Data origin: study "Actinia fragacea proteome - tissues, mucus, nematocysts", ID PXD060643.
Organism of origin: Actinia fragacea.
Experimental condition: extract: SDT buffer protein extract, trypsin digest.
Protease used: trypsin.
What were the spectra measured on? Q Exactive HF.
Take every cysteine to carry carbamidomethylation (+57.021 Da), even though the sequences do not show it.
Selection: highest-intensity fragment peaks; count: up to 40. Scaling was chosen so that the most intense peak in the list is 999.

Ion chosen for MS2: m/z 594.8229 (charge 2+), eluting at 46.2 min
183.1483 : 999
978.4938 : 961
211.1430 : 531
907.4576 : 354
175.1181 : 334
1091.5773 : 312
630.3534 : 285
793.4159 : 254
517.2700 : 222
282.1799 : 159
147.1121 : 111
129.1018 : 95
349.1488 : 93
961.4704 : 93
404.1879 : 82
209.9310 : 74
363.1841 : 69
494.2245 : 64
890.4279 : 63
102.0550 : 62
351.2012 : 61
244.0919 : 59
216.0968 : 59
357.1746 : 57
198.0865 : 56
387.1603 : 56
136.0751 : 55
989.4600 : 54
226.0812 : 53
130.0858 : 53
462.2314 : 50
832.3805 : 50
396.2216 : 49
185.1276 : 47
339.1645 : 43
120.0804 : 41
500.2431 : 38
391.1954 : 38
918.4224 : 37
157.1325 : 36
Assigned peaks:
175.1181 y1 +R
404.1879 y3 +ND
517.2700 y4 +L
630.3534 y5 +L
793.4159 y6 +Y
907.4576 y7 +N
978.4938 y8 +A
1091.5773 y9 +L
211.1430 b2 +PL
282.1799 b3 +A
396.2216 b4 +N
387.1603 y3-NH3
500.2431 y4-NH3
890.4279 y7-NH3
961.4704 y8-NH3
183.1483 a2
157.1325 int. LA-CO
185.1276 int. LA
349.1488 int. ANY
391.1954 int. NYL
462.2314 int. LANY
136.0751 Imm-Y
Rank 1: PLANYLLNDR
Estimated confidence: very strong
Elemental formula: C53H85N15O16 | Calculated monoisotopic mass: 1187.6299 Da | Mass error: +1.2 ppm | Intensity explained: 82% | Backbone bonds with an ion: 8 of 9 | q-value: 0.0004 | Neutral mass: 1187.631 Da | Order not shown by the fragments: N8-D9